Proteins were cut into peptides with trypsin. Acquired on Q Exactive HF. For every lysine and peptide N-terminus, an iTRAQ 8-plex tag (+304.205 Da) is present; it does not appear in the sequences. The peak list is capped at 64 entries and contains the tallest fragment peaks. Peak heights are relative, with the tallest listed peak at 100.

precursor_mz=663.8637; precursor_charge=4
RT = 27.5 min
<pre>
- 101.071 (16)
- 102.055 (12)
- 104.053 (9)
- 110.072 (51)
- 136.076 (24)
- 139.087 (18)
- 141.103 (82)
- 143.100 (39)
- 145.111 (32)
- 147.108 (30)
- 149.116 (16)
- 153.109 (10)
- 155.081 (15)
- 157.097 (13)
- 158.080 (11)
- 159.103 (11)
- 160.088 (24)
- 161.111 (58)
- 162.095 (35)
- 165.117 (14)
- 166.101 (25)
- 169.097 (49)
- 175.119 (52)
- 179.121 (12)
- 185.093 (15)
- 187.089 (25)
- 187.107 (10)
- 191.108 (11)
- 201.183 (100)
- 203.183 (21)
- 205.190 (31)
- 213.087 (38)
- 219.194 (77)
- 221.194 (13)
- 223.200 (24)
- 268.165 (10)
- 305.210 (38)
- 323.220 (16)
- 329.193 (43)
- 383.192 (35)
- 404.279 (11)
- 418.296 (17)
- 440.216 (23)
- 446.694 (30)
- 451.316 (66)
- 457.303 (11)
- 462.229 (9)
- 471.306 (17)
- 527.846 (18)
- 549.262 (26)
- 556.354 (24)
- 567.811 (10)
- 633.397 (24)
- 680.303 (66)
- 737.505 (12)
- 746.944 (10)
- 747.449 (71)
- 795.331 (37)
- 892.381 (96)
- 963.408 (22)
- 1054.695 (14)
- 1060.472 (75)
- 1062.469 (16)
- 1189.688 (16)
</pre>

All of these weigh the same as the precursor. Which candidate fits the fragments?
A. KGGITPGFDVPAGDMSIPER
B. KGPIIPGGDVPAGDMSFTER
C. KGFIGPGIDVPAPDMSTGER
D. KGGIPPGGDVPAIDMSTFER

Choice C (KGFIGPGIDVPAPDMSTGER). Counting the matched b and y ions gives 2 for A, 2 for B, 16 for C and 2 for D.

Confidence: confident, 99%
Annotation: {"E immonium": 102.06, "M immonium": 104.05, "y1": 175.12, "internal IGP": 268.17, "tag ion": 305.21, "internal PGID": 383.19, "y8++": 446.69, "y4": 462.23, "b3++": 471.31, "b4++": 527.85, "y5": 549.26, "b5++": 556.35, "b7++": 633.40, "y6": 680.30, "b1": 737.51, "b9++": 747.45, "y7": 795.33, "y8": 892.38, "y9": 963.41, "b4": 1054.70, "y10": 1060.47}